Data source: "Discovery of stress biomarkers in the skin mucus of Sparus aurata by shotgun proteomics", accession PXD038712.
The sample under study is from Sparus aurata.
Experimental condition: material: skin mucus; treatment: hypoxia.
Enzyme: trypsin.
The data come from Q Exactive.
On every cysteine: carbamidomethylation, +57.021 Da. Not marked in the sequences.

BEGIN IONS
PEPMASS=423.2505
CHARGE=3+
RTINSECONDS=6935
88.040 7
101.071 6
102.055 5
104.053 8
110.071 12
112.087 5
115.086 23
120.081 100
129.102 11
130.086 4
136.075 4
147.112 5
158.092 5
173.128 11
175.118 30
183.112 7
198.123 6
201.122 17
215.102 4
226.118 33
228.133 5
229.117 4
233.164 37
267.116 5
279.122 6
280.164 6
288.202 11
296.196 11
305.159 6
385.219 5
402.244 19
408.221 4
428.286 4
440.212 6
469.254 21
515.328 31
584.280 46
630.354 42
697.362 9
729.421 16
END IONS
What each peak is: y5 = 630.354, y4 = 515.328, y1 = 175.118, y8-NH3^2 = 469.254, y3 = 402.244, b2 = 201.122, y6 = 729.421, y2 = 288.202, a2 = 173.128, b3-H2O = 296.196, b2-H2O = 183.112, imm. D = 88.040, int. PQVD = 440.212, imm. Q = 101.071, y1-NH3 = 158.092, imm. R-NH3 = 112.087, y3-NH3 = 385.219
Peptide candidates:
- ISIPQVDLNLR (0.99)
Monoisotopic mass: 1266.7296 Da
Share of listed intensity explained: 42%
Bond coverage: 7 of 10
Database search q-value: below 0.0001
Protein match: AHNAK nucleoprotein (AHNAK, A0A671VWS5)
Residues: 825-835
Order taken from the database: I1-S2, I3-Q5